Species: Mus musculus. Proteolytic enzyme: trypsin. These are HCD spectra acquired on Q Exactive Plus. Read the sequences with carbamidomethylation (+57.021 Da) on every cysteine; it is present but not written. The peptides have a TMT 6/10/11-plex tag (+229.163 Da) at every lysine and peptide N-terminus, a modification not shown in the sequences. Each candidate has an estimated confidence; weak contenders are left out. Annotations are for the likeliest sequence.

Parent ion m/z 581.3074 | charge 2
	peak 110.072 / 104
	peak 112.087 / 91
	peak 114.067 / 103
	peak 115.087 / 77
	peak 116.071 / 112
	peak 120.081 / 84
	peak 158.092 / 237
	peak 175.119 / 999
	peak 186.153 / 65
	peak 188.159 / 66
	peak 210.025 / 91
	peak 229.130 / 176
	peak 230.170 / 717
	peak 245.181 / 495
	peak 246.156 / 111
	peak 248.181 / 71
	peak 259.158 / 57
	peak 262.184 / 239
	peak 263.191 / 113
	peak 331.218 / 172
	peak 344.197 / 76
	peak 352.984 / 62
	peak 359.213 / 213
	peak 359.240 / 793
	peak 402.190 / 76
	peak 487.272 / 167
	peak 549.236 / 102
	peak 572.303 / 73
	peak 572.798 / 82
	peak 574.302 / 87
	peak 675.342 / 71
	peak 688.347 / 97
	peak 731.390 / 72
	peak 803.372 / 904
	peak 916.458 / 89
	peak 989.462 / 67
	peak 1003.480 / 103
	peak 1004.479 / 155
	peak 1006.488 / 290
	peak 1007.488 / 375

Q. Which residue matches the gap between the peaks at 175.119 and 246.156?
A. Delta = 71.037; match: alanine (A) (residue mass 71.037).

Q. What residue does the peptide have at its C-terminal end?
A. Arginine (R).

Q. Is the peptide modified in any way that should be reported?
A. No, nothing to report.

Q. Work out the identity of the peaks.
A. 112.087 = imm(R-17) | 158.092 = y(1)-17 | 175.119 = y(1) | 229.130 = y(2)-17 | 230.170 = whole tag | 246.156 = y(2) | 331.218 = a(1) | 359.213 = b(1) | 359.240 = y(3) | 487.272 = b(2) | 572.303 = p-18^2 | 572.798 = p-17^2 | 574.302 = b(3) | 675.342 = y(6) | 688.347 = b(4) | 803.372 = b(5) | 916.458 = b(6)

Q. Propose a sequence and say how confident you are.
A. EQSNDIAR
Conf.: 99%

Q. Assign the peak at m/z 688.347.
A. The peak at m/z 688.347 comes from b(4), that is, the first 4 residues (EQSN), charge 1+.